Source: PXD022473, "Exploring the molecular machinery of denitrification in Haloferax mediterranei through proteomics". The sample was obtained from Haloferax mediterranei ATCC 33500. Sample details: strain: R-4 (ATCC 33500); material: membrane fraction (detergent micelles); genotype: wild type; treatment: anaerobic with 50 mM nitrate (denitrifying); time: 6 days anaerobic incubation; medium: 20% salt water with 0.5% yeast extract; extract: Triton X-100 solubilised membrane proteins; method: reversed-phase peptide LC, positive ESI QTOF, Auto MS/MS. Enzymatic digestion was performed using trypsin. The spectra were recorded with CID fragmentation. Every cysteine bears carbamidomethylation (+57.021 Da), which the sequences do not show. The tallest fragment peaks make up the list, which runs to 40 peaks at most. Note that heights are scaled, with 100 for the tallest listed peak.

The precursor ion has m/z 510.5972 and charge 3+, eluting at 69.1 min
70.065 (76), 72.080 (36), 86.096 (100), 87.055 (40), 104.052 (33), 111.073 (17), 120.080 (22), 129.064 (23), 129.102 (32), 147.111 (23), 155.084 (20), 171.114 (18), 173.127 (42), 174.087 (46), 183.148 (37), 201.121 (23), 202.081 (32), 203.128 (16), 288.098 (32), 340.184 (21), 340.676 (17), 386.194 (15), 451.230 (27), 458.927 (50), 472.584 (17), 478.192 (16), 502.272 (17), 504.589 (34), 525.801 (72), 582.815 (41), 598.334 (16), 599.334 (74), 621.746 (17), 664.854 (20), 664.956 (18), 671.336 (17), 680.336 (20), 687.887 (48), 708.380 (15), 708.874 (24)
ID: NSMFPLEISHGGIK (confidence 0.90)
Modified residues: none | Monoisotopic mass: 1528.7708 Da | Intensity explained: 60% | Backbone bonds with an ion: 6 of 13 | Protein match: Circadian regulator (kaiC1, I3R3X5) | Organism: Haloferax mediterranei | Neutral mass: 1528.770 Da
Assigned peaks:
70.065 76 imm P
72.080 36 n/a
86.096 100 imm L/I
87.055 40 a1
104.052 33 imm M
111.073 17 n/a
120.080 22 imm F
129.064 23 n/a
129.102 32 y1-H2O
147.111 23 y1
155.084 20 n/a
171.114 18 internal-GI
173.127 42 internal-IS-CO
174.087 46 a2
183.148 37 n/a
201.121 23 internal-IS
202.081 32 b2
203.128 16 n/a
288.098 32 n/a
340.184 21 internal-PLE
340.676 17 n/a
386.194 15 n/a
451.230 27 n/a
458.927 50 n/a
472.584 17 y13^3
478.192 16 n/a
502.272 17 n/a
504.589 34 precursor-H2O^3
525.801 72 y10^2
582.815 41 n/a
598.334 16 y6
599.334 74 y11^2
621.746 17 n/a
664.854 20 y12^2
664.956 18 n/a
671.336 17 n/a
680.336 20 n/a
687.887 48 n/a
708.380 15 y13^2
708.874 24 n/a